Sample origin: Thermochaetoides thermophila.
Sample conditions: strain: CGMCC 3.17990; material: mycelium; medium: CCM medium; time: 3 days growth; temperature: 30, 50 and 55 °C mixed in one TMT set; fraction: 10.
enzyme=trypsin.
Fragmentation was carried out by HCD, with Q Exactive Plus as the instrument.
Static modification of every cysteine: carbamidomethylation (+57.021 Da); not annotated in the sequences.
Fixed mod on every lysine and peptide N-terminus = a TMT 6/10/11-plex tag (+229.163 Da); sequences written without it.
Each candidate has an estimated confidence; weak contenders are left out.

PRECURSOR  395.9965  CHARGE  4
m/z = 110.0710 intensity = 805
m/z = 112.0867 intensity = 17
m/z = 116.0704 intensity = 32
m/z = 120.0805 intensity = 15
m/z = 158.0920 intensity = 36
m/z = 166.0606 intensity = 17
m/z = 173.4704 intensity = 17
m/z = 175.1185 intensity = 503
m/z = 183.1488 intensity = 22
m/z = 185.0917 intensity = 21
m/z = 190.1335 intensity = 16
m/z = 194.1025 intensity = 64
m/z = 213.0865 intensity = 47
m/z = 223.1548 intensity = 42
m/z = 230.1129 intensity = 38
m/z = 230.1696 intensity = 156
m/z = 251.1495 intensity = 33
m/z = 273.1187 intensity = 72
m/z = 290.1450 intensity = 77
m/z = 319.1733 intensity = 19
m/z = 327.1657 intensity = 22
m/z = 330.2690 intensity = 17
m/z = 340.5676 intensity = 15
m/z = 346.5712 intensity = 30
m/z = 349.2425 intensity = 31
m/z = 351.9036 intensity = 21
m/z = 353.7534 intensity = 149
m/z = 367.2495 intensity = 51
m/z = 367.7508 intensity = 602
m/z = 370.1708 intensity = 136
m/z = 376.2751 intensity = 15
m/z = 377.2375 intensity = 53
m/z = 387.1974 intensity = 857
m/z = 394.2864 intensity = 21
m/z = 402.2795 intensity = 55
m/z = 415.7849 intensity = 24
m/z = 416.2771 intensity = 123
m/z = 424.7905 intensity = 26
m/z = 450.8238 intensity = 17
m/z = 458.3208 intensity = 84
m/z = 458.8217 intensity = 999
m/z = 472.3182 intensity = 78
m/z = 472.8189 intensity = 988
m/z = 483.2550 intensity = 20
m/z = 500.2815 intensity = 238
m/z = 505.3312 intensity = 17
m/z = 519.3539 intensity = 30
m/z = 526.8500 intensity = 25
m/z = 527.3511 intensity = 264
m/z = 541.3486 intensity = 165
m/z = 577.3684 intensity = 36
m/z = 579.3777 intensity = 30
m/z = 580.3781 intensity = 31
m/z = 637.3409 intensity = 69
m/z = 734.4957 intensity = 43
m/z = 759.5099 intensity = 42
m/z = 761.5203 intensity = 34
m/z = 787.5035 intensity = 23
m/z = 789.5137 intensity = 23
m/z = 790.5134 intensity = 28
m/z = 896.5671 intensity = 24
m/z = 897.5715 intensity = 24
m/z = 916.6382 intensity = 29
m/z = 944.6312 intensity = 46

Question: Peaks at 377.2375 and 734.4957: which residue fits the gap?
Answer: The peaks are 357.2582 apart, matching lysine (K) with a TMT 6/10/11-plex tag with residue mass 357.2579.

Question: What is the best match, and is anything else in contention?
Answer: FKPIHLPDR, 99%

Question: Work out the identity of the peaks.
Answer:
- b4^2, 472.8189
- y3, 387.1974
- imm H, 110.0710
- b2^2, 367.7508
- y1, 175.1185
- y4, 500.2815
- b5^2, 541.3486
- cleaved tag, 230.1696
- y3-NH3, 370.1708
- b3^2, 416.2771
- y2, 290.1450
- y2-NH3, 273.1187
- y5, 637.3409
- y3^2, 194.1025
- b1, 377.2375
- int(PD), 213.0865
- b4, 944.6312
- b2, 734.4957
- int(IH-CO), 223.1548
- y1-NH3, 158.0920
- int(IH), 251.1495
- a1, 349.2425
- a4, 916.6382
- int(PD-CO), 185.0917
- y4-NH3, 483.2550
- y5^2, 319.1733
- imm R-NH3, 112.0867
- imm F, 120.0805

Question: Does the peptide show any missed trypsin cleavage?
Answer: Missed cleavages: none.

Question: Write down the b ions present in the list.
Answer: b1, b2, b3, b4 and b5.

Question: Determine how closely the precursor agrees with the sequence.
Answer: The mass error is -2.2 ppm, as the calculated m/z is 395.9974.

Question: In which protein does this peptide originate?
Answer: 2-isopropylmalate synthase (CTHT_0012270, G0S142, Chaetomium thermophilum), residues 14 to 22.